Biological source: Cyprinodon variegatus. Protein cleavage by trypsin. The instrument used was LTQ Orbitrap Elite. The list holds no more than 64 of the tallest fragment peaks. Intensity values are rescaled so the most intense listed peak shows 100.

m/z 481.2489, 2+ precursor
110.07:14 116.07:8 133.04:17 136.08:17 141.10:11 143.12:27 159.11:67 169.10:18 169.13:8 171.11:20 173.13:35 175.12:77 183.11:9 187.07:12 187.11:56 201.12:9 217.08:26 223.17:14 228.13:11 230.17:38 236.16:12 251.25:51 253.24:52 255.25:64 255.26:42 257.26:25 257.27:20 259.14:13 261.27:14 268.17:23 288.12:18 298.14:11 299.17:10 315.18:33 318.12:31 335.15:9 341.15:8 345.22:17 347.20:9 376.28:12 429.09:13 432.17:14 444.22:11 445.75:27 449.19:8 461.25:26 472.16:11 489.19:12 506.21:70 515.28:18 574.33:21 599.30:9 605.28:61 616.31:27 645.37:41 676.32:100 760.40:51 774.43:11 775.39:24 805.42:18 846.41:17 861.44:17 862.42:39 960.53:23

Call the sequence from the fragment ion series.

The precursor m/z of 481.2489 at charge 2+ translates to a neutral mass of 960.483 Da.

Start at 19.018 (water plus a proton) and follow the y series from the C-terminus:
y1 175.12: +156.10 = R
y2 335.15: +160.03 = C(+57.02)
y3 449.19: +114.04 = N
y4 506.21: +57.02 = G
y5 605.28: +99.07 = V
y6 676.32: +71.04 = A
y7 775.39: +99.07 = V
y8 862.42: +87.03 = S
Spacing between the final y ion and MH+: 99.07 = V

The match is VSVAVGNC(+57.02)R (calculated mass 960.481 Da).

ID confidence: almost certain, 99%
Ions assigned: 676.32 = y6 | 175.12 = y1 | 506.21 = y4 | 159.11 = a2 | 605.28 = y5 | 187.11 = b2 | 862.42 = y8 | 318.12 = y2-NH3 | 775.39 = y7 | 268.17 = b3-H2O | 169.10 = b2-H2O | 133.04 = immonium C(cam) | 432.17 = y3-NH3 | 489.19 = y4-NH3 | 228.13 = internal AVG | 335.15 = y2 | 449.19 = y3